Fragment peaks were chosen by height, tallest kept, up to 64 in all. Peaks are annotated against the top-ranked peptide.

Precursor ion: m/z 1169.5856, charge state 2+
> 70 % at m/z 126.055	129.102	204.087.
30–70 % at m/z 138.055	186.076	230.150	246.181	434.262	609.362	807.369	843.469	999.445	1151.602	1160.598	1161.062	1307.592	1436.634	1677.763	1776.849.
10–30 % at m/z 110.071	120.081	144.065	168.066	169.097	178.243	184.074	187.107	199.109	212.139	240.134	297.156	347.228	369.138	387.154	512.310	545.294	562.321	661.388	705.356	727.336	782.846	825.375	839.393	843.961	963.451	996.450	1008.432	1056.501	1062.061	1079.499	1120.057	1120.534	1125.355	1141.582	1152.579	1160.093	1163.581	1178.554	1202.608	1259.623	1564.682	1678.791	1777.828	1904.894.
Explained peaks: 246.181 [y2]; 347.228 [y3]; 369.138 [int(EEQ-H2O)]; 387.154 [int(EEQ)]; 434.262 [y4]; 545.294 [y5-NH3]; 562.321 [y5]; 661.388 [y6]; 782.846 [b14 2+]; 839.393 [b15 2+]; 843.469 [y15 2+]; 996.450 [b18 2+]; 1008.432 [b9]; 1160.598 [y10]; 1161.062 [parent-NH3 2+]; 1178.554 [b11]; 1307.592 [b12]; 1436.634 [b13]; 1564.682 [b14]; 1677.763 [b15]; 1776.849 [b16]; 1904.894 [b17]
Best candidate: SESAYDAQRAVEEQIVQSTKV
Probability correct: 0.99
Other contenders: -
Modifications: none
Molecular formula: C98H160N28O38
Calculated mass: 2337.1448 Da
Cleavages seen: 11 of 20
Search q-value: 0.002
Source protein: Aspartate, glycine, lysine and serine-rich protein (LOC103512488, A0A3Q0IZR5)
Position in protein: 587-607
Organism: Diaphorina citri
Measured neutral mass: 2337.157 Da

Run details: Sample source (organism): Diaphorina citri. Data were acquired on peptides that had not been treated with a protease. Run on Orbitrap Fusion Lumos.